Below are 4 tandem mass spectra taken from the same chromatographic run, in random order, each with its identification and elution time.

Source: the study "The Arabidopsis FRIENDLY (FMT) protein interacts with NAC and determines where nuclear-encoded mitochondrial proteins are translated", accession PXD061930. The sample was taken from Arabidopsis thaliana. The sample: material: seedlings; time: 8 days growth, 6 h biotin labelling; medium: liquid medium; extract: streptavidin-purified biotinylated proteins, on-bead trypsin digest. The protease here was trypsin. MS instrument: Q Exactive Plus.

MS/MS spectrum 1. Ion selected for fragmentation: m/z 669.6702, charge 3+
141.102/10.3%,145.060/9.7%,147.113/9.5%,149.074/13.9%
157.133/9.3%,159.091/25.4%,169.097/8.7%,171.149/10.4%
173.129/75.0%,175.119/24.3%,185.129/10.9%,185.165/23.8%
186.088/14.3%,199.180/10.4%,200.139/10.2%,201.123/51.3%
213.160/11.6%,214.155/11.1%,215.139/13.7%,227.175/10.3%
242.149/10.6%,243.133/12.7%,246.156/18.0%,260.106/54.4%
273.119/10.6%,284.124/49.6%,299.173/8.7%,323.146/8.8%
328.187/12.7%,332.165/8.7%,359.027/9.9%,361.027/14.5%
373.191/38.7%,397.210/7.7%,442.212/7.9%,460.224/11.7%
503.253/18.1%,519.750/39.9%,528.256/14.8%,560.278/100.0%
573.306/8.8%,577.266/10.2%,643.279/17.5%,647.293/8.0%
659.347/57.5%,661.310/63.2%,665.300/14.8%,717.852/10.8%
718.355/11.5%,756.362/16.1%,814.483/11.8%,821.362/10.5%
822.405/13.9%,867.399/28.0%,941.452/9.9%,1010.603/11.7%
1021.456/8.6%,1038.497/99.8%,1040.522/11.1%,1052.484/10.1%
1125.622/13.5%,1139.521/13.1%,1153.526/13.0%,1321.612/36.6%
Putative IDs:
1) TVMQIIPADPGQLDSHER [confident, 99%]
Explained peaks: 141.102 int. PA-CO, 169.097 int. PA, 173.129 a2, 175.119 y1, 186.088 int. GQ, 199.180 int. II-CO, 201.123 b2, 214.155 int. QI-CO, 227.175 int. II, 242.149 int. QI, 260.106 int. MQ, 284.124 int. PAD, 299.173 int. GQL, 332.165 b3, 373.191 int. MQI, 397.210 int. IPAD, 442.212 b4-H2O, 460.224 b4, 519.750 y9^2+, 528.256 y4, 573.306 b5, 577.266 y10^2+, 643.279 y5, 661.310 y12^2+, 717.852 y13^2+, 718.355 y13^2+ isotope, 756.362 y6, 867.399 y7-NH3, 941.452 y8, 1021.456 y9-NH3, 1038.497 y9, 1153.526 y10, 1321.612 y12
Elution time: 98.8 minutes

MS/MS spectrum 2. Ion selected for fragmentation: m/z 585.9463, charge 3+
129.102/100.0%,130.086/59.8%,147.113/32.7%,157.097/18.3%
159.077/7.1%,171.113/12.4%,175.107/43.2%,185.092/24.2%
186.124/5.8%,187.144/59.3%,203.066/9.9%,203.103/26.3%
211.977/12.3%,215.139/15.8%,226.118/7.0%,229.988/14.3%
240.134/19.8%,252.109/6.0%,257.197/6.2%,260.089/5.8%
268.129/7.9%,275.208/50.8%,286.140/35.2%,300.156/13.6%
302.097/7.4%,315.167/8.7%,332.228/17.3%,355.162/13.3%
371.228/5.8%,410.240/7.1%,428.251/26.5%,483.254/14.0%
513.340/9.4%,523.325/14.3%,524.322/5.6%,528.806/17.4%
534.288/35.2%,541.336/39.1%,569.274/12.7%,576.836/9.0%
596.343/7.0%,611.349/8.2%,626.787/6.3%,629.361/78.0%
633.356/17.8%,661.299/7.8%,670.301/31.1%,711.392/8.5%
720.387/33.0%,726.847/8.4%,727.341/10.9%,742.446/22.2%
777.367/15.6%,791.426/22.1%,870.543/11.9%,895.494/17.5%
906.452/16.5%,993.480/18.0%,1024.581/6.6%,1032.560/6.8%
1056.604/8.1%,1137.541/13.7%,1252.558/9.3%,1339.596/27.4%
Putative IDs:
1) TTTISDGSSDASVSDGKK [confident, 99%]
Explained peaks: 129.102 y1-H2O, 130.086 y1-NH3, 147.113 y1, 159.077 int. AS, 175.107 a2, 185.092 b2-H2O, 186.124 int. GK, 187.144 int. TI-CO, 203.066 int. SD, 203.103 b2, 215.139 int. TI, 257.197 y2-H2O, 260.089 int. SDG, 275.208 y2, 286.140 b3-H2O, 332.228 y3, 534.288 y5, 569.274 y12^2+, 626.787 y13^2+, 633.356 y6, 661.299 y14-H2O^2+, 670.301 y14^2+, 720.387 y7, 726.847 y15^2+, 777.367 y16^2+, 791.426 y8, 906.452 y9, 993.480 y10, 1137.541 y12, 1252.558 y13, 1339.596 y14
Elution time: 37.5 minutes

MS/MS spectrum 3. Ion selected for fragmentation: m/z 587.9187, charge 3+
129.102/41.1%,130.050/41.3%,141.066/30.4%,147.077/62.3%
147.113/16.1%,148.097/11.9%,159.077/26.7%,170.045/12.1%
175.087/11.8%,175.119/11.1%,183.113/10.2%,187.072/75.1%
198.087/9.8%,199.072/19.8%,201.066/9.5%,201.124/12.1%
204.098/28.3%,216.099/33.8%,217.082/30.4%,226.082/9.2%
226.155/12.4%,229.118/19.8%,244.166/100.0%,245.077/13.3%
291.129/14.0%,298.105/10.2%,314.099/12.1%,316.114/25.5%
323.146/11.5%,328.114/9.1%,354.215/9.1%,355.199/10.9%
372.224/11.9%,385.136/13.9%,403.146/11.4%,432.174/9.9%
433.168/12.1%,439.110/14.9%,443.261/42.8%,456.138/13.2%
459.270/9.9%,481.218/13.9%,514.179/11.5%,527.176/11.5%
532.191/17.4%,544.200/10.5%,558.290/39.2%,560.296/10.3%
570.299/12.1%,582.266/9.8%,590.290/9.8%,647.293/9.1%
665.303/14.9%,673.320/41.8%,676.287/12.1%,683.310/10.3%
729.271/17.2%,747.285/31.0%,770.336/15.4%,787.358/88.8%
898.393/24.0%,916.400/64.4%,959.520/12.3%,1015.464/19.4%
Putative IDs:
1) ADESESQVENN(+0.98)DAQPK [probable, 95%]
Explained peaks: 129.102 y1-H2O, 147.113 y1, 159.077 a2, 187.072 b2, 198.087 int. SQ-H2O, 199.072 int. ES-H2O, 201.124 int. VE-CO, 216.099 int. SQ, 217.082 int. ES, 226.155 y2-H2O, 229.118 int. VE, 244.166 y2, 245.077 int. DE, 298.105 b3-H2O, 316.114 b3, 354.215 y3-H2O, 355.199 y3-NH3, 372.224 y3, 385.136 b4-H2O, 403.146 b4, 432.174 int. SESQ, 443.261 y4, 514.179 b5-H2O, 532.191 b5, 558.290 y5, 673.320 y6, 729.271 b7-H2O, 747.285 b7, 770.336 y7-NH3, 787.358 y7, 898.393 y8-H2O, 916.400 y8, 1015.464 y9
Elution time: 39.3 minutes

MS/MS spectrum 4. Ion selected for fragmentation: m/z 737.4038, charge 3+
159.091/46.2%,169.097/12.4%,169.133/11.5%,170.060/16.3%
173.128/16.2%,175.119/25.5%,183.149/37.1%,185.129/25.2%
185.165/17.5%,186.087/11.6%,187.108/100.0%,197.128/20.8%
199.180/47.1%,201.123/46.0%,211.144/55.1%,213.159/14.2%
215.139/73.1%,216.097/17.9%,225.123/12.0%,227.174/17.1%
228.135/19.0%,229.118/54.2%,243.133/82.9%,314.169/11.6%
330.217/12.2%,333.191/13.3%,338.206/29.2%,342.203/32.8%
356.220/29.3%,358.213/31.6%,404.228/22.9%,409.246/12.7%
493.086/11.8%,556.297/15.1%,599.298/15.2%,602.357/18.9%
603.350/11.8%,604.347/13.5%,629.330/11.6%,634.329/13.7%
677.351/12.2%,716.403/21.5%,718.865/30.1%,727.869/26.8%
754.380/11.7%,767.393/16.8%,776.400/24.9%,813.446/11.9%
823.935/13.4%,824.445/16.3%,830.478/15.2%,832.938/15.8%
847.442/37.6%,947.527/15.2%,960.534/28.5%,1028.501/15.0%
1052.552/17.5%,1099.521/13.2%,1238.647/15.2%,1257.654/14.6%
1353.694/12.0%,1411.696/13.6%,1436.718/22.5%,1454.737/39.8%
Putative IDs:
1) ELLAEDGKPVSVDTPLFVIAP [confident, 99%]
Explained peaks: 169.097 y2-H2O, 187.108 y2, 215.139 a2, 225.123 b2-H2O, 243.133 b2, 314.169 int. LAE, 338.206 b3-H2O, 356.220 b3, 358.213 int. PLF, 409.246 b4-H2O, 556.297 b5, 677.351 b13^2+, 718.865 b14-H2O^2+, 727.869 b14^2+, 767.393 b15-H2O^2+, 776.400 b15^2+, 823.935 b16-H2O^2+, 832.938 b16^2+, 1052.552 b10, 1238.647 b12, 1353.694 b13, 1436.718 b14-H2O, 1454.737 b14
Elution time: 135.8 minutes